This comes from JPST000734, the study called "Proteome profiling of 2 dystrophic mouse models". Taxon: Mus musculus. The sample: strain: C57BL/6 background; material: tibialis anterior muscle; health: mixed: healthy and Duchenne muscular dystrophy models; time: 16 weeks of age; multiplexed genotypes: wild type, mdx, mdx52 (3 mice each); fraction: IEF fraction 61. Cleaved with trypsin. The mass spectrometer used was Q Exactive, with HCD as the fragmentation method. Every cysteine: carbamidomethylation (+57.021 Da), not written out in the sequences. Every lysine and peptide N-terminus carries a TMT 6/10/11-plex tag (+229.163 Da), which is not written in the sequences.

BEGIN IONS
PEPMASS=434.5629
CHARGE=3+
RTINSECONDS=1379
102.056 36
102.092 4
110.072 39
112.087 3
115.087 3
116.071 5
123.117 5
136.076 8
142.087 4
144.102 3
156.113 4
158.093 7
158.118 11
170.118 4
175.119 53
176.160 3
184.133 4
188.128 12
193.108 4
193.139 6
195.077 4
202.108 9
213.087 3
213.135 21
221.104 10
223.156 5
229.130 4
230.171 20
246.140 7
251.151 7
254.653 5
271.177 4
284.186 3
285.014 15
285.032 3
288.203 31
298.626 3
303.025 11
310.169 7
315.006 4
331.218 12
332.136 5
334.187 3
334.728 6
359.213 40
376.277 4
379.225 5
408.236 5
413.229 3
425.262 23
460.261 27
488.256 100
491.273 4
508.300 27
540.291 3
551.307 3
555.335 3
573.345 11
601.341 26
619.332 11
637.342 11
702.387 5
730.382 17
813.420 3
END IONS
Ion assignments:
ion	m/z
y1	175.12
y2	288.20
y3	425.26
y3++	213.14
b1	359.21
b2	488.26
b3	601.34
b4	730.38
y1-NH3	158.09
y2-NH3	271.18
y3-NH3	408.24
y4-CH4SO	508.30
y5-CH4SO	637.34
b5-CH4SO	813.42
a1	331.22
a2	460.26
a3	573.35
a4	702.39
p-CH4SO+++	413.23
internal HL-CO	223.16
internal HL	251.15
E immonium	102.06
H immonium	110.07
R-NH3 immonium	112.09
whole tag	230.17
ID: EEIEM(ox)HLR
Match confidence: 99%
Theoretical neutral mass: 1300.6648 Da; Share of listed intensity explained: 72%; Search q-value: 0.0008; Taxon: Mus musculus; Residues the ladder does not order: none